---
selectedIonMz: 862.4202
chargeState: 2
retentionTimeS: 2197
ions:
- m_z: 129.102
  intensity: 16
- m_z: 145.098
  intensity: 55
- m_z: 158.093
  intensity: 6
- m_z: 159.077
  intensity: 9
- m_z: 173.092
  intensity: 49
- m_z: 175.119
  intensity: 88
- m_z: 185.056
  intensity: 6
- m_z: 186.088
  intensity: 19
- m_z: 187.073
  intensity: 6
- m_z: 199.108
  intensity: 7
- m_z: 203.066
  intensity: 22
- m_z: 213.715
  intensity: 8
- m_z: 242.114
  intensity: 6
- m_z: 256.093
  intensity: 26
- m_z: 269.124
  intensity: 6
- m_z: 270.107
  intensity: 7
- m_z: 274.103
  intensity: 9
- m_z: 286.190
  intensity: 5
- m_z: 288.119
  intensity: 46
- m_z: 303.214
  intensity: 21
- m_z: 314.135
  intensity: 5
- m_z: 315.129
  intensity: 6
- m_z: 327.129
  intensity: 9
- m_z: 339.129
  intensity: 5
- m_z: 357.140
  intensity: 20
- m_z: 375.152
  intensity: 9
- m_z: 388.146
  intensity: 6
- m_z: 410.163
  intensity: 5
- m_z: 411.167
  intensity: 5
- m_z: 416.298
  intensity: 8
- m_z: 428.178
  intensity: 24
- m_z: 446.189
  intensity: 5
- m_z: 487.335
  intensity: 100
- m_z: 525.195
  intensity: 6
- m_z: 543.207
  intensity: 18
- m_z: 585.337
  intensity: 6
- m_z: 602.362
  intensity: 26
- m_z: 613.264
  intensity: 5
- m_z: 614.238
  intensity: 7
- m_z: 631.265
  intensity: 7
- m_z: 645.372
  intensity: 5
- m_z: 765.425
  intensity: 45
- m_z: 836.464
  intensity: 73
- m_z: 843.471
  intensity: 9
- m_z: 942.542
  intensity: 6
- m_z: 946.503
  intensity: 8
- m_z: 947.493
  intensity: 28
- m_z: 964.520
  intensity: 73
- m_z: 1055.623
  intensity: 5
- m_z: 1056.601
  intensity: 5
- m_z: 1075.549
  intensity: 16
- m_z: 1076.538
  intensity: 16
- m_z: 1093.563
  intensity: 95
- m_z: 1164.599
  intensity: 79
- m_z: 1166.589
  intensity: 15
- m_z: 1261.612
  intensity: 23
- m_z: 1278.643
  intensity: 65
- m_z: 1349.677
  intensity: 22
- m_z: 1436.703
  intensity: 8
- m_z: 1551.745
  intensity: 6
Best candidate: TADSANAEQAYDALKR (confidence 0.99)
Chemical formula: C71H114N22O28 | Monoisotopic mass: 1722.8173 Da | Matched intensity: 90% | Order taken from the database: T1-A2
Identified fragments: 145.098 [a(2)]; 158.093 [y(1)-NH3]; 159.077 [int(SA)]; 173.092 [b(2)]; 175.119 [y(1)]; 185.056 [int(DS-H2O)]; 186.088 [int(AN)]; 187.073 [int(AD)]; 203.066 [int(DS)]; 256.093 [int(ADS-H2O)]; 270.107 [b(3)-H2O]; 274.103 [int(ADS)]; 286.190 [y(2)-NH3]; 288.119 [b(3)]; 303.214 [y(2)]; 315.129 [int(NAE)]; 357.140 [b(4)-H2O]; 375.152 [b(4)]; 388.146 [int(DSAN)]; 416.298 [y(3)]; 428.178 [b(5)-H2O]; 446.189 [b(5)]; 487.335 [y(4)]; 543.207 [b(6)-NH3]; 585.337 [y(5)-NH3]; 602.362 [y(5)]; 613.264 [b(7)-H2O]; 614.238 [b(7)-NH3]; 631.265 [b(7)]; 765.425 [y(6)]; 836.464 [y(7)]; 946.503 [y(8)-H2O]; 947.493 [y(8)-NH3]; 964.520 [y(8)]; 1075.549 [y(9)-H2O]; 1076.538 [y(9)-NH3]; 1093.563 [y(9)]; 1164.599 [y(10)]; 1261.612 [y(11)-NH3]; 1278.643 [y(11)]; 1349.677 [y(12)]; 1436.703 [y(13)]; 1551.745 [y(14)]

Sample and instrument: Organism(s): Hyphomicrobium sp. MC8b. Experimental condition: strain: MC8b; material: cells; medium: mineral minimal medium; time: exponential phase; genome: PRJEB40967. Enzyme: trypsin. Data were collected on Q Exactive HF.